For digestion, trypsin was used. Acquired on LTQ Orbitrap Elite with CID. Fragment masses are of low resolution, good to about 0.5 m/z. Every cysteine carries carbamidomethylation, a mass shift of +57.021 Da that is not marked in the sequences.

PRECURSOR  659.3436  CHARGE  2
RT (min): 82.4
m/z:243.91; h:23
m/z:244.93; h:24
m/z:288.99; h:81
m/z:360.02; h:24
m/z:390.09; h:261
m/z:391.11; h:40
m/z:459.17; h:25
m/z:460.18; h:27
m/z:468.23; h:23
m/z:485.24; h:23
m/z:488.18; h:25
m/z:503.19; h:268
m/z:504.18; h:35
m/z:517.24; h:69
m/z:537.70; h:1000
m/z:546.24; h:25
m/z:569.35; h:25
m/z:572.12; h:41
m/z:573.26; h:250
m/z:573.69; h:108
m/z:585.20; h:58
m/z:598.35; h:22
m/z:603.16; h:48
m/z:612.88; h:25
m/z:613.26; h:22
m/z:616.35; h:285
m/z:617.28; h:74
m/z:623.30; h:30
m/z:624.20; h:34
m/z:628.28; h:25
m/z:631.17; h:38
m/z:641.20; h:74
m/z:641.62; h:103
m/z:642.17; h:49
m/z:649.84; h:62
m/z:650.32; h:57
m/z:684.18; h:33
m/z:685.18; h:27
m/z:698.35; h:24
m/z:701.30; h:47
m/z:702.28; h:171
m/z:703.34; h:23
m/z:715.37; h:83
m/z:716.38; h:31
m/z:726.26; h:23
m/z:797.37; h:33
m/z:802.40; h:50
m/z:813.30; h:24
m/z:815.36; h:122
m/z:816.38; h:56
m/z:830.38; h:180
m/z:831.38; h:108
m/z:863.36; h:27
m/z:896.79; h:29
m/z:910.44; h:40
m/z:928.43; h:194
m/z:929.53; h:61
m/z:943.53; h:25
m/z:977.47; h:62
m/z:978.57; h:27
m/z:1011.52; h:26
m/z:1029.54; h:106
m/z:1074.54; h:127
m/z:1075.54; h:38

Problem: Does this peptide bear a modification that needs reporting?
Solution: None.

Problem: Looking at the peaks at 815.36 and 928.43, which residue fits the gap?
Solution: A difference of 113.07 is observed; it matches leucine or isoleucine (L/I), residue mass 113.08.

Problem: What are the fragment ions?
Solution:
y10++	537.70
y6	616.35
y5	503.19
y4	390.09
y11++	573.26
b9	928.43
y8	830.38
b7	702.28
y10	1074.54
b8	815.36
y8 isotope	831.38
b10	1029.54
y7	715.37
y3	288.99
y6 isotope	617.28
y9	977.47
b9 isotope	929.53
b6-H2O	585.20
precursor-H2O++	650.32
b8 isotope	816.38
b6	603.16
y4 isotope	391.11
b9-H2O	910.44
y10 isotope	1075.54
y5 isotope	504.18
b7-H2O	684.18
b8-H2O	797.37
y7 isotope	716.38
y9 isotope	978.57
a5	460.18
b10-H2O	1011.52
b5	488.18
y7-NH3	698.35
y5-H2O	485.24
b7 isotope	703.34
y6-H2O	598.35

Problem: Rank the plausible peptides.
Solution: GDAPFDVLITGGR
Estimated probability: 0.99

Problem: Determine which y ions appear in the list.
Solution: y3, y4, y5, y6, y7, y8, y9, y10 and y11.

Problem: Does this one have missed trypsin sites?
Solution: No.

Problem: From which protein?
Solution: Adenine deaminase (ade, A0A6P0BD37, Rhizobium leguminosarum), residues 27 to 39; the same sequence is also encoded elsewhere (other genes: 1).